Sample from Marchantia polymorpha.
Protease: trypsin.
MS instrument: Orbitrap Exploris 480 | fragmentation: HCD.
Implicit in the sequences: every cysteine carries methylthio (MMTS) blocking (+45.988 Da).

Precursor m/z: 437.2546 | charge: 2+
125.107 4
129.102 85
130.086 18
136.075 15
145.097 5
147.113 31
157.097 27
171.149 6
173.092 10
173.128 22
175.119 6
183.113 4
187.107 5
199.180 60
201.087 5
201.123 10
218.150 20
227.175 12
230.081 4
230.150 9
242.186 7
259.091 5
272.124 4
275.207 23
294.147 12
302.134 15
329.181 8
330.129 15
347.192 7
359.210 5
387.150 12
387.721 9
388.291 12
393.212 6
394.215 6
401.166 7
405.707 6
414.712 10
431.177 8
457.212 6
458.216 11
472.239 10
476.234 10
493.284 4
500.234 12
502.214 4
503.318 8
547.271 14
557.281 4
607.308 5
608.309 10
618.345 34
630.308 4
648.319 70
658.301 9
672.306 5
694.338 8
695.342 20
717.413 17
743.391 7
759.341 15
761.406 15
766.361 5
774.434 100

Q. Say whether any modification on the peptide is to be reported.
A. Modifications to report: none.

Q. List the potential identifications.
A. VGVDDLKK (confident, 99%)

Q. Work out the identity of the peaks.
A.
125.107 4 ?
129.102 85 a2
130.086 18 y1-NH3
136.075 15 ?
145.097 5 ?
147.113 31 y1
157.097 27 b2
171.149 6 ?
173.092 10 ?
173.128 22 ?
175.119 6 ?
183.113 4 ?
187.107 5 ?
199.180 60 ?
201.087 5 ?
201.123 10 ?
218.150 20 ?
227.175 12 ?
230.081 4 ?
230.150 9 ?
242.186 7 ?
259.091 5 ?
272.124 4 int GVD
275.207 23 y2
294.147 12 ?
302.134 15 ?
329.181 8 ?
330.129 15 int VDD
347.192 7 ?
359.210 5 y6^2
387.150 12 int GVDD
387.721 9 y7^2
388.291 12 y3
393.212 6 ?
394.215 6 ?
401.166 7 ?
405.707 6 ?
414.712 10 ?
431.177 8 ?
457.212 6 ?
458.216 11 ?
472.239 10 int DDLK
476.234 10 ?
493.284 4 ?
500.234 12 ?
502.214 4 ?
503.318 8 y4
547.271 14 ?
557.281 4 ?
607.308 5 ?
608.309 10 ?
618.345 34 y5
630.308 4 ?
648.319 70 ?
658.301 9 ?
672.306 5 ?
694.338 8 ?
695.342 20 ?
717.413 17 y6
743.391 7 ?
759.341 15 ?
761.406 15 ?
766.361 5 ?
774.434 100 y7

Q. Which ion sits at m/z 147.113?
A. m/z 147.113, ion y1, the last residue (K), charge 1+.

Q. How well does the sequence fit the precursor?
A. Since the calculated m/z is 437.2556, the error works out to -2.4 ppm.

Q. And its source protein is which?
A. Mg-protoporphyrin IX chelatase (AXG93_93s1460, A0A176WSA2), residues 392 to 399.

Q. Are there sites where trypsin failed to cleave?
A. n = 1; after K7.